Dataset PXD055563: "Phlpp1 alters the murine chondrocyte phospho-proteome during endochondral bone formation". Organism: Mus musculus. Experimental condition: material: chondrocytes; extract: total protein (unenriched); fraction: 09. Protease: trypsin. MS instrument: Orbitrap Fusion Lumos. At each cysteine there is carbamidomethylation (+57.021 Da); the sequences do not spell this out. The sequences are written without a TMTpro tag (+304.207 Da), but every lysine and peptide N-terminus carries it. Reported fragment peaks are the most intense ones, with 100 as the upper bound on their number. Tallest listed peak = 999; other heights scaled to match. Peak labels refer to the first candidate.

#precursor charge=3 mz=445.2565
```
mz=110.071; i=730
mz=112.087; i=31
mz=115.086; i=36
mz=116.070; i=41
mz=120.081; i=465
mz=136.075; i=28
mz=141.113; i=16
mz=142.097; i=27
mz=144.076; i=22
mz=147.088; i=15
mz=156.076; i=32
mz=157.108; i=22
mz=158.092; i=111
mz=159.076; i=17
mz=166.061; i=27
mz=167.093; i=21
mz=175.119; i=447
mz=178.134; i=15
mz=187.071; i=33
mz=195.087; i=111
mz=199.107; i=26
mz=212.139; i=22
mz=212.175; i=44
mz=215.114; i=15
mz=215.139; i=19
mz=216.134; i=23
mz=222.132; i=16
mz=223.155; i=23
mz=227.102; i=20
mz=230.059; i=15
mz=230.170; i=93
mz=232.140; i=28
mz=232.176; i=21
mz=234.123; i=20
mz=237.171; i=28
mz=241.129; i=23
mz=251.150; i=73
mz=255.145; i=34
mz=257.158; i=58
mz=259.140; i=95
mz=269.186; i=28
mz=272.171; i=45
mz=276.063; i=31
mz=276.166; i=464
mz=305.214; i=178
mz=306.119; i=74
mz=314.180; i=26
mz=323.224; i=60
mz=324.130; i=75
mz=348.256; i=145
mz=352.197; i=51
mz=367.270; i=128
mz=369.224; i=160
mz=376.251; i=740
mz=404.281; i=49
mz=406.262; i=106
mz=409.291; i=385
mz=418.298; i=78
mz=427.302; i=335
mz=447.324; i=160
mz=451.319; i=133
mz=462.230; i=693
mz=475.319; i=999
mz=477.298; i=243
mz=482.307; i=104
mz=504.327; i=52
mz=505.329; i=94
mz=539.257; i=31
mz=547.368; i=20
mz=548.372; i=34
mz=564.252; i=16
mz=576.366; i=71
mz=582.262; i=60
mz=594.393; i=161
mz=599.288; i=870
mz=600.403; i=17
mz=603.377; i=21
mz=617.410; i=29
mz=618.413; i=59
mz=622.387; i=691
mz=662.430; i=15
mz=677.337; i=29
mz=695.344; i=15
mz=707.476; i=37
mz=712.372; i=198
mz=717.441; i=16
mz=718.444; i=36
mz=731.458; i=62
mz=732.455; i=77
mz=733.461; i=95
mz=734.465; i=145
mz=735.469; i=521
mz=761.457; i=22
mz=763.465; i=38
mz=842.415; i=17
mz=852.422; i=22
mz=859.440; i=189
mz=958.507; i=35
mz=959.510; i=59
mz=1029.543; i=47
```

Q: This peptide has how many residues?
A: Peptide length = 9 residues.

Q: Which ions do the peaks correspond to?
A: imm H (110.07), imm R-NH3 (112.09), imm F (120.08), y1-H2O+ (157.11), y1-NH3+ (158.09), internal-GE-CO (159.08), internal-HG-CO (167.09), y1+ (175.12), internal-GE (187.07), internal-HG (195.09), internal-LH-CO (223.16), internal-LH (251.15), y2-NH3+ (259.14), y2+ (276.17), intact tag (305.21), internal-HGE-H2O (306.12), internal-HGE (324.13), a1+ (348.26), b1+ (376.25), a2+ (447.32), y4+ (462.23), b2+ (475.32), y5-NH3+ (582.26), a3+ (594.39), y5+ (599.29), b3+ (622.39), y6-NH3+ (695.34), a4+ (707.48), y6+ (712.37), b4+ (735.47), y7-NH3+ (842.42), y7+ (859.44), y8+ (958.51)

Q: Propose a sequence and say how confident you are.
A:
- AVFLHGETR	secure, 99%

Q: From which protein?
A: Ribonuclease P protein subunit p30 (Rpp30, O88796), residues 227 to 235.

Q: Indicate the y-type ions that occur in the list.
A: y1, y2, y4, y5, y6, y7 and y8.